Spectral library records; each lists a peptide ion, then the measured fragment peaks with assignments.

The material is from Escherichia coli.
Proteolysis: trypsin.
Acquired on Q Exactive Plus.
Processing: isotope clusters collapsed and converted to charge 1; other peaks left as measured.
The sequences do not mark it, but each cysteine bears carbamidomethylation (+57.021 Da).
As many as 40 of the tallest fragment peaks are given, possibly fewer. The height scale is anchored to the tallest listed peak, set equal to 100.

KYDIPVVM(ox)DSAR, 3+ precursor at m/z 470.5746
120.081	24	?
129.102	14	?
158.585	12	y3-17(2+)
175.118	25	y1
176.020	5	?
177.102	16	?
178.053	89	?
197.129	9	int. PV
210.025	9	?
217.219	5	?
259.026	14	?
267.960	6	?
269.955	26	?
271.953	9	?
278.051	8	?
333.188	27	y3
347.662	12	y6(2+)
370.707	9	?
407.192	6	b3
424.999	5	?
448.215	39	y4
520.277	100	b4
531.253	66	y5-64
539.280	30	?
594.800	5	?
595.250	79	y5
617.334	9	b5
630.327	42	?
634.326	8	?
688.414	9	?
694.313	36	y6
716.394	49	b6
729.378	5	?
740.403	5	?
797.661	5	?
939.095	19	?
940.551	31	?
974.588	5	?
1206.604	41	?
1211.252	5	?
Confidence: 0.99

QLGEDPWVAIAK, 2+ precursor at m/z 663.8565
102.055	12	E immonium
129.102	12	y1-18
136.076	43	?
147.113	21	y1
152.057	6	?
158.541	6	?
169.134	5	?
178.053	9	?
187.071	36	int. GE
196.145	7	?
197.129	29	?
214.155	46	a2
218.150	29	y2
224.140	7	b2-18
225.122	18	b2-17
246.156	20	?
249.160	67	?
277.155	18	?
284.089	6	int. GED-18
302.098	28	int. GED
331.233	7	y3
348.194	6	?
392.739	8	y7(2+)
402.271	26	y4
408.410	6	?
490.223	6	?
501.337	10	y5
525.230	21	b5-18
634.193	6	?
687.424	6	y6
750.375	7	?
778.421	13	?
784.471	100	y7
851.424	20	?
899.492	24	y8
978.455	6	?
980.463	14	?
1051.501	73	?
1085.565	52	y10
1308.693	94	?
Confidence: 0.99

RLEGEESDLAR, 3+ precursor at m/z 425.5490
102.055	22	E immonium
120.081	12	?
120.142	4	?
133.986	6	?
157.134	13	?
158.494	12	?
171.112	7	?
173.128	18	?
175.119	9	y1
246.156	22	y2
250.018	100	?
270.191	4	b2
359.240	29	y3
393.845	4	?
399.230	8	b3
435.243	4	?
456.258	12	b4
474.263	5	y4
533.346	5	?
557.304	5	a5
561.298	26	y5
585.298	35	b5
633.956	6	?
648.295	5	?
666.350	9	?
714.337	11	b6
Confidence: 0.99

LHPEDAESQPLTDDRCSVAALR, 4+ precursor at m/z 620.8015
101.071	2	Q immonium
102.056	3	E immonium
129.102	3	?
175.119	1	y1
183.150	2	?
216.098	2	int. SQ
251.150	5	b2
342.130	1	int. PED
374.215	3	?
413.166	2	int. PEDA
503.258	1	?
542.204	2	?
555.351	1	?
560.279	19	?
592.271	1	b5
656.401	2	?
663.311	6	b6
673.365	4	?
755.470	2	?
764.358	1	a7
788.389	2	?
792.354	9	b7
792.896	3	y14-17(2+)
793.374	4	?
861.377	5	b8-18
879.382	2	b8
879.391	2	?
932.512	3	y8
989.434	1	b9-18
1007.443	3	b9
1047.537	8	y9
1104.492	2	b10
1162.564	2	y10
1186.604	2	?
1263.614	15	y11
1376.697	9	y12
1455.741	2	y13-18
1456.729	3	y13-17
1473.748	100	y13
1688.836	2	y15
Confidence: 0.99